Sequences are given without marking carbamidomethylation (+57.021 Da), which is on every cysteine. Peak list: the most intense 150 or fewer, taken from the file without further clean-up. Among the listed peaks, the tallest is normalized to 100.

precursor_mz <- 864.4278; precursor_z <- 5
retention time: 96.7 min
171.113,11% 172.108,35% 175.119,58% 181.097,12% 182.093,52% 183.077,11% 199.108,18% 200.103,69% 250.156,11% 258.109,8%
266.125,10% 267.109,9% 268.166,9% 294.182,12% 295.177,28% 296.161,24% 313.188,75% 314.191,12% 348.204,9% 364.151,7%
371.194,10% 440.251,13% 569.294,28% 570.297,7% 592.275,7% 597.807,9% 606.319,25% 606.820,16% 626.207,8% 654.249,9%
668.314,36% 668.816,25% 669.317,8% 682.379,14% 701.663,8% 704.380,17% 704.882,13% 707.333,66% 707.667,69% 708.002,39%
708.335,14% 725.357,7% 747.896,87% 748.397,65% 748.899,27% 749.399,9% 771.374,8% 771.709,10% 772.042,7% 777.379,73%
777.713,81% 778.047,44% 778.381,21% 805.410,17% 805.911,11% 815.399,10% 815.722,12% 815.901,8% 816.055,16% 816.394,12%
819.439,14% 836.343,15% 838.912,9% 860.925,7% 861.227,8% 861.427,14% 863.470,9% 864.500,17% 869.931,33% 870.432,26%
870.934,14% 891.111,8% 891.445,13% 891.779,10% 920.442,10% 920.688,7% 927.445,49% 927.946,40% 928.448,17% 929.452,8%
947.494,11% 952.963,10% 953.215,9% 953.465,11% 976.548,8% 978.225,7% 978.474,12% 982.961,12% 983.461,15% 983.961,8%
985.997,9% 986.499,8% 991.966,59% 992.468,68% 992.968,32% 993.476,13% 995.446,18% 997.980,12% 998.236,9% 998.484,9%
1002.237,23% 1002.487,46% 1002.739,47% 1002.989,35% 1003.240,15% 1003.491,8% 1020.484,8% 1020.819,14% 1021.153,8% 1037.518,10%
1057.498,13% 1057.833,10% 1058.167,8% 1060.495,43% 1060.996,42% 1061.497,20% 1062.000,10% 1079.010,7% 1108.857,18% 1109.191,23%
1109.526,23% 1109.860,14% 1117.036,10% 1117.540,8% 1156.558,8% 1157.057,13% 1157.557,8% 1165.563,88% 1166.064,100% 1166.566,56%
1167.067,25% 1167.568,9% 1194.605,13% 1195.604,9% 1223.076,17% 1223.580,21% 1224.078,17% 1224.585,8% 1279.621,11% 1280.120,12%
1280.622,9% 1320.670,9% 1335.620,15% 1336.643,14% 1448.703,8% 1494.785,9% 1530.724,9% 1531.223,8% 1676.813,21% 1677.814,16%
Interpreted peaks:
* 175.119 = y1+ +R
* 606.319 = y10++
* 704.380 = y12++ +PV
* 1494.785 = y13+ +S
* 747.896 = y13++
* 805.410 = y14++ +D
* 869.931 = y15++ +E
* 927.445 = y16++ +D
* 991.966 = y17++ +E
* 1060.495 = y18++ +H
* 707.333 = y18+++
* 1117.036 = y19++ +L
* 1165.563 = y20++ +P
* 777.379 = y20+++
* 1223.076 = y21++ +D
* 815.722 = y21+++
* 1279.621 = y22++ +L
* 891.111 = y23+++ +L
* 1020.484 = y27+++
* 1108.857 = y29+++ +HQ
* 200.103 = b2+ +QA
* 313.188 = b3+ +I
* 1194.605 = y10-NH3+
* 597.807 = y10-NH3++
* 860.925 = y15-H2O++
* 982.961 = y17-H2O++
* 1156.558 = y20-H2O++
* 1157.057 = y20-NH3++
* 182.093 = b2-H2O+
* 183.077 = b2-NH3+
* 295.177 = b3-H2O+
* 296.161 = b3-NH3+
* 976.548 = b9-H2O+
* 815.399 = b15-H2O++
* 985.997 = b18-H2O++
* 172.108 = a2+
* 171.113 = internal GL
* 181.097 = internal PT-H2O
* 199.108 = internal PT
* 258.109 = internal QE
* 266.125 = internal HQ
* 267.109 = internal HE
* 268.166 = internal PGL
* 294.182 = internal PVP
* 348.204 = internal PLH
* 371.194 = internal IQE
* 440.251 = internal PTIQ
* 569.294 = internal PTIQE
* 592.275 = internal PLHED
* 682.379 = internal PTIQEI
* 314.191 = b3+ iso1
* 570.297 = internal PTIQE iso1
* 606.820 = y10++ iso1
* 704.882 = y12++ iso1
* 707.667 = y18+++ iso1
* 708.002 = y18+++ iso2
* 708.335 = y18+++ iso3
* 748.397 = y13++ iso1
* 748.899 = y13++ iso2
* 749.399 = y13++ iso3
* 777.713 = y20+++ iso1
* 778.047 = y20+++ iso2
* 778.381 = y20+++ iso3
* 805.911 = y14++ iso1
* 815.901 = b15-H2O++ iso1
* 816.055 = y21+++ iso1
* 816.394 = y21+++ iso2
* 861.427 = y15-H2O++ iso1
* 870.432 = y15++ iso1
* 870.934 = y15++ iso2
* 891.445 = y23+++ iso1
* 891.779 = y23+++ iso2
* 927.946 = y16++ iso1
* 928.448 = y16++ iso2
* 983.461 = y17-H2O++ iso1
* 983.961 = y17-H2O++ iso2
* 986.499 = b18-H2O++ iso1
* 992.468 = y17++ iso1
* 992.968 = y17++ iso2
* 993.476 = y17++ iso3
* 1020.819 = y27+++ iso1
* 1021.153 = y27+++ iso2
* 1060.996 = y18++ iso1
* 1061.497 = y18++ iso2
* 1062.000 = y18++ iso3
* 1109.191 = y29+++ iso1
* 1109.526 = y29+++ iso2
* 1109.860 = y29+++ iso3
* 1117.540 = y19++ iso1
* 1157.557 = y20-NH3++ iso1
* 1166.064 = y20++ iso1
* 1166.566 = y20++ iso2
* 1167.067 = y20++ iso3
* 1195.604 = y10-NH3+ iso1
* 1223.580 = y21++ iso1
* 1224.078 = y21++ iso2
* 1224.585 = y21++ iso3
* 1280.120 = y22++ iso1
* 1280.622 = y22++ iso2
Candidate: QAIPTIQEIHQSDADLLDPLHEDEDSPVPGLTHRYPDR, strong
Mods: none
Intensity explained: 78%
Neutral mass: 4317.103 Da

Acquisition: Organism(s): Fusobacterium nucleatum subsp. nucleatum ATCC 23726. Sample conditions: strain: ATCC 23726; material: cells; genome: NZ_CP028109.1. enzyme=trypsin. Fragment spectra were generated by HCD and measured on Orbitrap Fusion.